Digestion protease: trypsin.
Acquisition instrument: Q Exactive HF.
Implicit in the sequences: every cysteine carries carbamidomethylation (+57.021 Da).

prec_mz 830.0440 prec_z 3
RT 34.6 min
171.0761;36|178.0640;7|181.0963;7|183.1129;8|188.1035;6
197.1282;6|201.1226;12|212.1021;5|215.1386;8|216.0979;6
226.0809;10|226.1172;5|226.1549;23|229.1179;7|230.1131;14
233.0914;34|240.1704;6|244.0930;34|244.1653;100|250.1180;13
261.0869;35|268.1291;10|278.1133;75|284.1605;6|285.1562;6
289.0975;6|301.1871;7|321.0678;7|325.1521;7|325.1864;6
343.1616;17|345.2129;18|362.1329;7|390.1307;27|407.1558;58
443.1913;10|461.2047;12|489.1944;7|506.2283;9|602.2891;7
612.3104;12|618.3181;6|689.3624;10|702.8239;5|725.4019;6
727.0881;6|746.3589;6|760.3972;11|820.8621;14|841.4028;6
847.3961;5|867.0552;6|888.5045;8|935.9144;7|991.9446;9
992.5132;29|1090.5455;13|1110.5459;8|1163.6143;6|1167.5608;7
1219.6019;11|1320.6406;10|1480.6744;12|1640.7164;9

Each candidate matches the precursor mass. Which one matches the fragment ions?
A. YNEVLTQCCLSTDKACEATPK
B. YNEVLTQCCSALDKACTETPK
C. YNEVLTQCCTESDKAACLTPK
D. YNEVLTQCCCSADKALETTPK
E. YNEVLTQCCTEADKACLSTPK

Best fit: C

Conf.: 99%
Peak annotations: 244.1653 y2 +PK; 345.2129 y3 +T; 618.3181 y5 +CL; 689.3624 y6 +A; 760.3972 y7 +A; 888.5045 y8 +K; 1090.5455 y10 +SD; 1219.6019 y11 +E; 1320.6406 y12 +T; 1480.6744 y13 +C; 1640.7164 y14 +C; 820.8621 y14++; 991.9446 y17++ +LTQ; 278.1133 b2 +YN; 407.1558 b3 +E; 506.2283 b4 +V; 935.9144 b16++; 226.1549 y2-H2O; 261.0869 b2-NH3; 390.1307 b3-NH3; 489.1944 b4-NH3; 602.2891 b5-NH3; 250.1180 a2; 197.1282 internal LT-H2O; 201.1226 internal EV-CO; 212.1021 internal TQ-H2O; 215.1386 internal LT; 216.0979 internal NE-CO; 226.0809 internal NE-H2O; 229.1179 internal EV; 230.1131 internal TQ; 244.0930 internal NE; 289.0975 internal QC; 321.0678 internal CC; 325.1521 internal NEV-H2O; 343.1616 internal NEV